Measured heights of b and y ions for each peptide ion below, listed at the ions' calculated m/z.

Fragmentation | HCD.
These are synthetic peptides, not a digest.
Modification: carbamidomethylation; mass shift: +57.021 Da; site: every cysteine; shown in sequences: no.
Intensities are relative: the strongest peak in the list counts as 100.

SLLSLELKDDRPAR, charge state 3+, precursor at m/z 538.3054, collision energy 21
[201.123,47] b2
[250.159,6] y4^2
[307.672,97] y5^2
[314.207,12] b3
[343.209,1] y3
[365.186,2] y6^2
[401.239,4] b4
[429.233,2] y7^2
[485.775,6] y8^2
[499.310,2] y4
[514.324,1] b5
[550.296,22] y9^2
[606.838,19] y10^2
[614.337,1] y5
[650.354,78] y11^2
[706.896,100] y12^2
[999.572,18] b9

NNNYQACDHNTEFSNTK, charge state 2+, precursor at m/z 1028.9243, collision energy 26
[229.093,56] b2
[248.160,33] y2
[343.136,39] b3
[362.203,32] y3
[449.235,66] y4
[506.199,72] b4
[596.304,66] y5
[634.258,37] b5
[705.295,35] b6
[725.346,25] y6
[776.328,12] y13^2
[826.394,26] y7
[857.860,77] y14^2
[905.348,7] b15^2
[914.881,100] y15^2
[940.437,47] y8
[955.872,47] b16^2
[971.903,62] y16^2
[980.353,40] b8
[1077.496,71] y9
[1117.412,30] b9
[1192.523,40] y10
[1231.454,22] b10
[1332.502,12] b11
[1352.554,81] y11
[1423.591,85] y12
[1461.545,47] b12
[1551.649,26] y13
[1608.613,12] b13
[1714.713,12] y14

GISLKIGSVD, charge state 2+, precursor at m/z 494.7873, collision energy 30
[134.045,30] y1
[171.113,35] b2
[233.113,6] y2
[258.145,9] b3
[371.229,2] b4
[409.735,3] y8^2
[490.251,11] y5
[499.324,5] b5
[612.408,3] b6
[618.346,29] y6
[669.429,2] b7
[731.430,17] y7
[756.461,17] b8
[818.462,100] y8
[855.530,4] b9